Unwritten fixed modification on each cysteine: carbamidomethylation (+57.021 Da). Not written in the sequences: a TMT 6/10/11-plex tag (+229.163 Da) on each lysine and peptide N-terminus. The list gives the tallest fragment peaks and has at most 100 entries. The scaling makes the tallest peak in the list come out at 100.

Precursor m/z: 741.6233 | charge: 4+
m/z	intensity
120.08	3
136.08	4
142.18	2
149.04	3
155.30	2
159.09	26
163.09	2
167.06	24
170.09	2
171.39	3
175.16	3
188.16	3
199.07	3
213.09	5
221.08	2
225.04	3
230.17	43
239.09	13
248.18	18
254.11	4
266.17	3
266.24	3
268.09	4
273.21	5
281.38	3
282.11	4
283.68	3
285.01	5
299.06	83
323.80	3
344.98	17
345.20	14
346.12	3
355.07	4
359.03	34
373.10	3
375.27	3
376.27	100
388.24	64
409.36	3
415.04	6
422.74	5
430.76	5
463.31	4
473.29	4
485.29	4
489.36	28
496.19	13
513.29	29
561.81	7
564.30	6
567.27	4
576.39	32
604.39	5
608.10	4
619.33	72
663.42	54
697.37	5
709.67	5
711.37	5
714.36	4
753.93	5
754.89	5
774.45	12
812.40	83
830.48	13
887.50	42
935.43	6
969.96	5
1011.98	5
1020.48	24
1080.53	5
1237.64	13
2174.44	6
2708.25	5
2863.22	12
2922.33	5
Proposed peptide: DESGFKDPSSDWEM[+15.9949]SQSSIK
Match probability: 0.90
Mass error: +5.6 ppm; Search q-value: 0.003; Protein match: Cell division cycle protein 16 homolog (CDC16, Q13042); Location: 110-129; Neutral mass: 2962.464 Da; Order taken from the database: E2-K6, P8-S9, W12-E13, M14-Q16
Peak labels:
imm(F)	120.08
imm(W)	159.09
int. DP	213.09
tag ion	230.17
b1+	345.20
y1+	376.27
y6-H2O++	430.76
int. KD	473.29
y2+	489.36
b6++	561.81
y3+	576.39
b7++	619.33
y4+	663.42
b9++	711.37
b10++	754.89
y5-NH3+	774.45
b11++	812.40
b13++	969.96
b7+	1237.64

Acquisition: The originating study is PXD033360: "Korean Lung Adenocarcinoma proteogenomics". In terms of species, the sample is from Homo sapiens. Enzyme used for proteolysis: trypsin. Recorded with HCD fragmentation (instrument: Q Exactive).